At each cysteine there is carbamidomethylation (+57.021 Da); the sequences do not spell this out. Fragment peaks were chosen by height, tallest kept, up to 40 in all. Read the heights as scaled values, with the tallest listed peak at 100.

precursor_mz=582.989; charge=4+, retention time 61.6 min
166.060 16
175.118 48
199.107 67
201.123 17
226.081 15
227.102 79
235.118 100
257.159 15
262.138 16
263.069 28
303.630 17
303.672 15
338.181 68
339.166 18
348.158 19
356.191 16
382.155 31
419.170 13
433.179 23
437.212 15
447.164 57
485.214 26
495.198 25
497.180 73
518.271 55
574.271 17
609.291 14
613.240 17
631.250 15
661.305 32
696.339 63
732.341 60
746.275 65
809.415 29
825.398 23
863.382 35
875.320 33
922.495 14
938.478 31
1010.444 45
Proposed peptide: unknown
Measured neutral mass: 2327.927 Da

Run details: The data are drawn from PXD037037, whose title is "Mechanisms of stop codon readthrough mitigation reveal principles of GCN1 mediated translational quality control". Organisms in this study: Caenorhabditis elegans and Homo sapiens. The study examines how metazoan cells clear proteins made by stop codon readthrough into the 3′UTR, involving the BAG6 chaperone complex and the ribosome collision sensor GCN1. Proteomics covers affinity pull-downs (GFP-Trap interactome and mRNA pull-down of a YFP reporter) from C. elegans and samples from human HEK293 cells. Protease: trypsin. Fragment spectra were generated by HCD and measured on Q Exactive HF.